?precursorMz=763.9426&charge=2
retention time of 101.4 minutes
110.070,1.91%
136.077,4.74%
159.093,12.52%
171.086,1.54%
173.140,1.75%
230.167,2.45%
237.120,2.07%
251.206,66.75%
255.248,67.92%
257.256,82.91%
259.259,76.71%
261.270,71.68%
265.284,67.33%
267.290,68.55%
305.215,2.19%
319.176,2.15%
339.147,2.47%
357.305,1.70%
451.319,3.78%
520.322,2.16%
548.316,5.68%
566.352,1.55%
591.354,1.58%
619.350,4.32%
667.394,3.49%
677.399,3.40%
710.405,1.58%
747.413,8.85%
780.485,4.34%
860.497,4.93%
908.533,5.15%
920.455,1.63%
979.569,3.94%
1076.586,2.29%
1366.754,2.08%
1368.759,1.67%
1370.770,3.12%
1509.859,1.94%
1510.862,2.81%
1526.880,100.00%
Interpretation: [TMTpro]-GWAQLTDK[TMTpro] (90%)
Modifications: a TMTpro tag on the N-terminus and a TMTpro tag on K8 | Chemical formula: C57[13C]14H113N13[15N]4O19 | Theoretical neutral mass: 1525.8750 Da | Precursor error: -2.8 ppm | Cleavages seen: 6 of 7 | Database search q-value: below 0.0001 | Measured neutral mass: 1525.871 Da | Order not fixed by the main ion series: G1-W2
Annotation:
imm(W)	159.093
cleaved tag	305.215
y1	451.319
a2	520.322
b2	548.316
y2	566.352
a3	591.354
b3	619.350
y3	667.394
b4	747.413
y4	780.485
b5	860.497
y5	908.533
y6	979.569
b7	1076.586
prec	1526.880

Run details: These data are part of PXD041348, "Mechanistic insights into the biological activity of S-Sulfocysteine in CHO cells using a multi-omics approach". The sample comes from Cricetulus griseus. Experimental condition: run type: fraction series; strain: CHO-K1 GS; material: cells; extract: tryptic peptides, high pH reversed-phase fraction; fraction: fraction 3. Peptides were produced with trypsin as the protease. Tandem mass spectra were obtained on timsTOF Pro.